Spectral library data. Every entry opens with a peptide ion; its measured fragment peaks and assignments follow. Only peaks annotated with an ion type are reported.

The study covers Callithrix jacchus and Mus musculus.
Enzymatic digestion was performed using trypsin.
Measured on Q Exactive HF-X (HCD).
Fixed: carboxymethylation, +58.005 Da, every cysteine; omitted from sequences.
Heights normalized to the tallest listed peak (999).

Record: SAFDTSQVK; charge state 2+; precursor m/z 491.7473
72.081 ... 54 (imm(V))
74.061 ... 45 (imm(T))
84.045 ... 50 (imm(Q-17))
84.081 ... 48 (imm(K-17))
101.071 ... 46 (imm(Q))
120.081 ... 999 (imm(F))
129.102 ... 79 (y1-18)
130.086 ... 40 (y1-17)
131.081 ... 872 (a2)
147.113 ... 104 (y1)
159.076 ... 377 (b2)
191.118 ... 65 (int AF-28)
216.098 ... 30 (int SQ)
219.113 ... 34 (int AF)
235.108 ... 71 (int FD-28)
246.183 ... 43 (y2)
263.102 ... 118 (int FD)
357.211 ... 28 (y3-17)
374.239 ... 31 (y3)
461.271 ... 84 (y4)
562.318 ... 226 (y5)
659.334 ... 43 (y6-18)
677.346 ... 240 (y6)
824.415 ... 138 (y7)
Certainty: 99%

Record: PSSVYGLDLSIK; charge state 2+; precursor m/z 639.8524
129.102 ... 890 (y1-18)
130.086 ... 315 (y1-17)
136.076 ... 995 (imm(Y))
147.113 ... 675 (y1)
157.097 ... 970 (a2)
167.082 ... 331 (b2-18)
171.112 ... 315 (int GL)
185.092 ... 961 (b2)
201.123 ... 360 (int LS)
254.113 ... 902 (b3-18)
272.124 ... 495 (b3)
347.227 ... 362 (y3)
353.182 ... 436 (b4-18)
460.312 ... 432 (y4)
745.448 ... 780 (y7)
908.509 ... 999 (y8)
1094.590 ... 412 (y10)
1181.621 ... 354 (y11)
Certainty: 99%

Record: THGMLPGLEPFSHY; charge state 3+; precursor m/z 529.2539
110.071 ... 227 (imm(H))
120.081 ... 999 (imm(F))
136.076 ... 138 (imm(Y))
239.113 ... 76 (b2)
319.137 ... 154 (y2)
406.168 ... 73 (y3)
427.174 ... 71 (b4)
540.256 ... 163 (b5)
650.289 ... 196 (y5)
676.328 ... 54 (b7-18)
694.333 ... 170 (b7)
Certainty: 99%